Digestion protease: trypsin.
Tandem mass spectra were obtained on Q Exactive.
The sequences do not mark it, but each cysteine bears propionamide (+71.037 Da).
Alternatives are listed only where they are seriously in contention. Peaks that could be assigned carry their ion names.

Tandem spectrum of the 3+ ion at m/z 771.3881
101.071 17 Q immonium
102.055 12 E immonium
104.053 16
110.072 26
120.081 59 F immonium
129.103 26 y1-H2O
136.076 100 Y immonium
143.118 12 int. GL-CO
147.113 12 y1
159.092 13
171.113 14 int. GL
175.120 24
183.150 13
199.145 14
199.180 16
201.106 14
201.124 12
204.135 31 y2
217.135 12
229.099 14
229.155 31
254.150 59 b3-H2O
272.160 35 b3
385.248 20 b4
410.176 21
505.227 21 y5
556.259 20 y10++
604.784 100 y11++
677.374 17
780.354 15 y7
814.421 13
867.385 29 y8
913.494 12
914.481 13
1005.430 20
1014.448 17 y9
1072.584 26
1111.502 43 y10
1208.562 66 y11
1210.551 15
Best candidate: GTLIVGLEGTYPPFSFQGEDGK
Reliability: 0.90
Runners-up: none in contention
Modified residues: none | Elemental formula: C106H158N24O34 | Theoretical neutral mass: 2311.1372 Da | Precursor error: +2.3 ppm | Bond coverage: 10 of 21 | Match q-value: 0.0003 | Order taken from the database: G1-L3, V5-Y11, F16-Q17, G18-D20